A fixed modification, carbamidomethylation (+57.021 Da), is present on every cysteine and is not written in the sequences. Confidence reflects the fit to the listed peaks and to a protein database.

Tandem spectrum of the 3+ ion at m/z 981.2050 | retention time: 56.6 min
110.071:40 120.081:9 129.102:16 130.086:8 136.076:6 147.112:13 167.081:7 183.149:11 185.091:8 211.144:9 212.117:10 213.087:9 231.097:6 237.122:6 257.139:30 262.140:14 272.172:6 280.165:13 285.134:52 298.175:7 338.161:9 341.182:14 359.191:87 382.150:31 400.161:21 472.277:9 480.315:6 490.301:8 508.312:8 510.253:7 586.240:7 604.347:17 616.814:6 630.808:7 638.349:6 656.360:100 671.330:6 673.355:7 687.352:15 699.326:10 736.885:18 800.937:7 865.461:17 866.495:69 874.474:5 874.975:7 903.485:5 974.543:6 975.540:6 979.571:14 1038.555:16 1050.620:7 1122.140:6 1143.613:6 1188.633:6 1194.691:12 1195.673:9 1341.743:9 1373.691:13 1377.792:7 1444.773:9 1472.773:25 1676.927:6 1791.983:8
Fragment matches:
656.360	y6
359.191	y3
866.495	y8
285.134	b2
110.071	imm. H
382.150	b3-H2O
257.139	a2
1472.773	b11
400.161	b3
736.885	b11++
865.461	b13-H2O++
1038.555	b17++
129.102	y1-H2O
687.352	b10++
341.182	y3-H2O
979.571	y9
262.140	y2
280.165	IPS-H2O internal
147.112	y1
1373.691	b10
183.149	IP-CO internal
699.326	b5
213.087	PD internal
1341.743	y13
211.144	IP internal
120.081	imm. F
472.277	y4
1444.773	a11
508.312	PIPSL internal
185.091	PS internal
490.301	y9++
130.086	y1-NH3
1050.620	y10
298.175	IPS internal
167.081	PS-H2O internal
630.808	b9++
800.937	b12++
510.253	PSLPD internal
586.240	b4
874.975	b13++ iso1
136.076	imm. Y
638.349	y6-H2O
975.540	prec-NH3+++
671.330	a5
1143.613	b19++
1122.140	y20++
874.474	b13++
Call: HFDWLYERLLVKFGSAIPIPSLPDK
Reliability: very strong, 99%
Other contenders: none close
Elemental formula: C142H213N33O35
Calculated monoisotopic mass: 2940.5902 Da
Matched intensity: 86%
Bonds covered: 17 of 24
Precursor neutral mass: 2940.593 Da
Stretches of unproven order: H1-F2, Y6-L9, G14-S15, P18-I19, P20-S21

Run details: The specimen is from Homo sapiens. Proteins were digested with trypsin. Fragmentation = HCD.